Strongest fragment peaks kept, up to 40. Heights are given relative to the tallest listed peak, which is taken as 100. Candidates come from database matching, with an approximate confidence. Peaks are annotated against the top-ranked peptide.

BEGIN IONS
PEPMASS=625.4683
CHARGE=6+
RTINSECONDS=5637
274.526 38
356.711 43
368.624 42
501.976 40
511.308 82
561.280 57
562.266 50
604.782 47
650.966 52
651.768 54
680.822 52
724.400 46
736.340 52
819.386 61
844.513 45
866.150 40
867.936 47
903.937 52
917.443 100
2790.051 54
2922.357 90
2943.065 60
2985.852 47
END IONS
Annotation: y4 at 511.308; y7 at 917.443; y11^2 at 680.822; y15^2 at 903.937; y12-H2O^2 at 736.340
Peptide: FQSSAVM(ox)ALQEASEAYLVGLFEDTNLC(cys)AIHAKR
Assignment confidence: 35%

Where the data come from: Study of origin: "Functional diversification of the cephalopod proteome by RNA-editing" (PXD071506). Organisms in this study: Homo sapiens and Doryteuthis pealeii. Proteins were proteolysed with trypsin. Fragmentation by HCD; spectra measured on Orbitrap Exploris 480.